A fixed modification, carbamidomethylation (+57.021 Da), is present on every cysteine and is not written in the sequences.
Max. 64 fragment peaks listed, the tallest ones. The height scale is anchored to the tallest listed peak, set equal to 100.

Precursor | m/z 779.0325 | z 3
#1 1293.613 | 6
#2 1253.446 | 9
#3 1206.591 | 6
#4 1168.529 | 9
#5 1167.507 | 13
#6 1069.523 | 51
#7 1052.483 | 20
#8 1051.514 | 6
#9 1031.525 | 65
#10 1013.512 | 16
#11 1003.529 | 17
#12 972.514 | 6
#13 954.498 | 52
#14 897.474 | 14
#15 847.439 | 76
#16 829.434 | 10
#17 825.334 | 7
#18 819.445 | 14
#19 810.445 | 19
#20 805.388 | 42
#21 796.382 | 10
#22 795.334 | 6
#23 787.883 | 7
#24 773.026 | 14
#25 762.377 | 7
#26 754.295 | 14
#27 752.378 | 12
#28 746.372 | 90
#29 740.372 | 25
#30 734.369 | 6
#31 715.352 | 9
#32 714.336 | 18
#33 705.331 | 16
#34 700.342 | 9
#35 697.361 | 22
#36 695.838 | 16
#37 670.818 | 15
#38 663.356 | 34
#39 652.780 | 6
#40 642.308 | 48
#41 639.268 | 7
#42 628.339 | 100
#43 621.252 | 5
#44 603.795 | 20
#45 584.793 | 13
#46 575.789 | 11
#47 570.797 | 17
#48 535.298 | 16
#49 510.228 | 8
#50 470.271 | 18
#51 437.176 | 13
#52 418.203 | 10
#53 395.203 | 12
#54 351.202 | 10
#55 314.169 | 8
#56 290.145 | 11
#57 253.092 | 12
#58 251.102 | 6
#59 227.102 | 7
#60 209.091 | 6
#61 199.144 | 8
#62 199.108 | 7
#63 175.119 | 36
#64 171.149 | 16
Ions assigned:
y1 175.119
y2 290.145
y3 418.203
y5 628.339
y6 795.334
y9 1052.483
y10 1167.507
y11 2+ 652.780
b2 209.091
b5 535.298
b6 663.356
b8 847.439
b10 1031.525
b11 2+ 584.793
b12 2+ 642.308
b13 2+ 670.818
b14 2+ 714.336
y6-H3PO4 697.361
y7-H3PO4 810.445
y8-H3PO4 897.474
y9-H3PO4 954.498
y10-H3PO4 1069.523
y11-H3PO4 1206.591
y11-H3PO4 2+ 603.795
y12-H3PO4 1293.613
y13-H3PO4 2+ 695.838
y15-H3PO4 2+ 787.883
b8-H2O 829.434
b10-H2O 1013.512
b11-H2O 2+ 575.789
b14-H2O 2+ 705.331
b16-H3PO4 2+ 805.388
a8 819.445
a10 1003.529
parent-H3PO4 3+ 746.372
parent-H2O 3+ 773.026
int(HD) 253.092
int(PSHD) 437.176
Call: (-17.03)-QPGLRQPSPSHDGSLS(+79.97)PLQDR, 99%
Calculated mass: 2334.0754 Da; Explained intensity: 79%; Bond coverage: 14 of 20; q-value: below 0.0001; Neutral mass: 2334.076 Da

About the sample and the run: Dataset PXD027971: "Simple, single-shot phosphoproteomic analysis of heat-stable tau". Species in the dataset: Macaca mulatta and Rattus norvegicus. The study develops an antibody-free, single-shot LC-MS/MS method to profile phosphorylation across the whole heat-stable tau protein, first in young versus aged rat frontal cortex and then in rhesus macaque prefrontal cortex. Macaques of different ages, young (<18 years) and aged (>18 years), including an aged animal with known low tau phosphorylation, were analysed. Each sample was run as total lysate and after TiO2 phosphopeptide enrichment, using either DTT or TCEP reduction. Heat-stable (boiled, high salt, beta-mercaptoethanol) brain lysate; DTT or TCEP reduction, iodoacetamide alkylation, trypsin digestion, C18 desalting; total or TiO2-enriched phosphopeptides; nanoAcquity C18 140 min gradient, Q Exactive Plus, top-20 DDA HCD. Sample details: material: dorsolateral prefrontal cortex; time: 28.6 years of age; age group: aged; extract: heat-stable fraction, TiO2 phosphopeptide enrichment. The peptides result from digestion with trypsin.